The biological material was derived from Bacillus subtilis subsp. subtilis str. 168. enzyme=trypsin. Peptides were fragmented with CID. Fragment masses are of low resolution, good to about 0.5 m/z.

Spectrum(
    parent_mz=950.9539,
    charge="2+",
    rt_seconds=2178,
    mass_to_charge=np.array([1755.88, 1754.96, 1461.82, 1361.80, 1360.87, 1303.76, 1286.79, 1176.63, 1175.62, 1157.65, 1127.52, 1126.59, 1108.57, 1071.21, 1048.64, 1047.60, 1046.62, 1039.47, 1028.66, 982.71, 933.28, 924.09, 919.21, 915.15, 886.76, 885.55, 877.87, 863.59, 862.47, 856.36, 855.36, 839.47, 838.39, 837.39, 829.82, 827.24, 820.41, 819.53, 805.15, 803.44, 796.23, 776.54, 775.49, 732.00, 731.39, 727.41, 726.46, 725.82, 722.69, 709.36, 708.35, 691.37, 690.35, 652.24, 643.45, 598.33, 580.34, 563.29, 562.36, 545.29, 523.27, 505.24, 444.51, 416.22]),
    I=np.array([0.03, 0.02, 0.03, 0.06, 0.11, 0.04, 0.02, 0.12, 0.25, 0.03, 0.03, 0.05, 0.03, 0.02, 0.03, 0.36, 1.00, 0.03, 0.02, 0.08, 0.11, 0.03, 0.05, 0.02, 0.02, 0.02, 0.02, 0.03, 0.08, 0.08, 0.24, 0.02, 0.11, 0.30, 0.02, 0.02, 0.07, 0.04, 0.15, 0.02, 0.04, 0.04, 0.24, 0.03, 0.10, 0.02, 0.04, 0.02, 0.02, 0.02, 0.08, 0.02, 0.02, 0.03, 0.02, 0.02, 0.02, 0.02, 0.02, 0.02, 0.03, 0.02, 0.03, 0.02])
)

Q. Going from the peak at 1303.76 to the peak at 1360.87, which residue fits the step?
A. A residue mass of 57.02, that of glycine (G), matches the observed gap of 57.11.

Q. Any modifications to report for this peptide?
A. Yes, list oxidation on M13.

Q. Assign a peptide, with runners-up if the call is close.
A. EYFTGQEPSSPSM[+15.9949]ALLK [99%]

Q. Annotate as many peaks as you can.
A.
444.51 → y4+
523.27 → b4-H2O+
580.34 → b5-H2O+
598.33 → b5+
708.35 → b6-H2O+
726.46 → b6+
727.41 → b6+ iso1
731.39 → y14++
775.49 → y7+
776.54 → y7+ iso1
805.15 → y15++
837.39 → b7-H2O+
855.36 → b7+
856.36 → b7+ iso1
862.47 → y8+
863.59 → y8+ iso1
1039.47 → b9+
1046.62 → y10+
1047.60 → y10+ iso1
1108.57 → b10-H2O+
1126.59 → b10+
1127.52 → b10+ iso1
1157.65 → y11-H2O+
1175.62 → y11+
1176.63 → y11+ iso1
1286.79 → y12-NH3+
1303.76 → y12+
1360.87 → y13+
1361.80 → y13+ iso1
1461.82 → y14+

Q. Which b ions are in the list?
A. b5, b6, b7, b9 and b10.

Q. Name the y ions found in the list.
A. y4, y7, y8, y10, y11, y12, y13, y14 and y15.

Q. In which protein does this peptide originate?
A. Bacilliredoxin BrxA (brxA, P54170), residues 95 to 111.

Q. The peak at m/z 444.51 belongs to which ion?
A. m/z 444.51 corresponds to y4+, i.e. the last 4 residues (ALLK), charge 1+.